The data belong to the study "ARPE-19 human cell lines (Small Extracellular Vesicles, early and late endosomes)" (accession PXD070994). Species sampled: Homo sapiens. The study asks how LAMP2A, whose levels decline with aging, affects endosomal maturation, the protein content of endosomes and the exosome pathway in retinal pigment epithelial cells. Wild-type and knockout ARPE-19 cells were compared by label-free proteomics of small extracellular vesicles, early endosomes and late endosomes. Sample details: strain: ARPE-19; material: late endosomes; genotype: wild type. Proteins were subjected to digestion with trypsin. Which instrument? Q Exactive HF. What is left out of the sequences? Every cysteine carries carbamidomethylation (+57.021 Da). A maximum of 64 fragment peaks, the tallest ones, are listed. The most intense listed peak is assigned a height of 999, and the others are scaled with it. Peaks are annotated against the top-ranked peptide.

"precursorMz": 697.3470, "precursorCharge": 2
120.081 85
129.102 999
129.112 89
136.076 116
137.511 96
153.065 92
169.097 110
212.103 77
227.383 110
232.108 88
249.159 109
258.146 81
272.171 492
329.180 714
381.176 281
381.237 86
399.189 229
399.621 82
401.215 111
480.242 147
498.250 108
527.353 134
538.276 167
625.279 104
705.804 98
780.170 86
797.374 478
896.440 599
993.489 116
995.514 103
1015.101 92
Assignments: 896.440 y7 | 272.171 y2 | 797.374 y6 | 381.176 b4-H2O | 399.189 b4 | 538.276 y4 | 480.242 b5-H2O | 993.489 b9 | 401.215 y3 | 498.250 b5 | 995.514 y8
Sequences that fit:
1) (-17.03)-QVSTVVCVHEPR (almost certain)
Mods: cyclisation to pyroglutamate on the N-terminus | Calculated monoisotopic mass: 1392.6820 Da | Mass error: -1.8 ppm | Bonds covered: 6 of 11 | From protein: N-acetylglucosamine-1-phosphodiester alpha-N-acetylglucosaminidase (NAGPA, Q9UK23) | Residues: 317-328 | Protein's organism: Homo sapiens | Residues whose order the peaks leave open: Q1-T4, C7-V8, P11-R12